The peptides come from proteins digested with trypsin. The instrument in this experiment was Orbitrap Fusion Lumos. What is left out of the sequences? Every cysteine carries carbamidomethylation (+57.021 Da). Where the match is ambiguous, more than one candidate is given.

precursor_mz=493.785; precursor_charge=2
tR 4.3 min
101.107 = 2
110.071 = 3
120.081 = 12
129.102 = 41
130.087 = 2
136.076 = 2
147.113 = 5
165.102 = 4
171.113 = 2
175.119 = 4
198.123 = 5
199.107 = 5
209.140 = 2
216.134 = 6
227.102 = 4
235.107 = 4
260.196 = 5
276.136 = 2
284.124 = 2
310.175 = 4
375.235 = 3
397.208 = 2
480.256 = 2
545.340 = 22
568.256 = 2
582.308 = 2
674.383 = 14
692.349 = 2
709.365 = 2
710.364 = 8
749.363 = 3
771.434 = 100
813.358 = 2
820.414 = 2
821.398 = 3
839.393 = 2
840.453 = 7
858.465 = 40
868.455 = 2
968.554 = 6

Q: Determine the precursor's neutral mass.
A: 985.555 Da, where the mass equals 2 times (m/z − 1.00728).

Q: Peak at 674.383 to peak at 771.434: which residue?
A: The gap amounts to 97.051; the matching residue is proline (P) at residue mass 97.053.

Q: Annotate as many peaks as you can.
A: a1+ = 101.107, int. GL = 171.113, y1+ = 175.119, b2-H2O+ = 198.123, b2-NH3+ = 199.107, b2+ = 216.134, int. PE = 227.102, int. PEG = 284.124, y3+ = 375.235, int. PEGL = 397.208, y5+ = 545.340, y6+ = 674.383, y7+ = 771.434, y8-H2O+ = 840.453, y8+ = 858.465

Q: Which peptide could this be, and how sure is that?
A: KSPEGLISR
Estimated confidence: almost certain, 98%
Other possibilities: n/a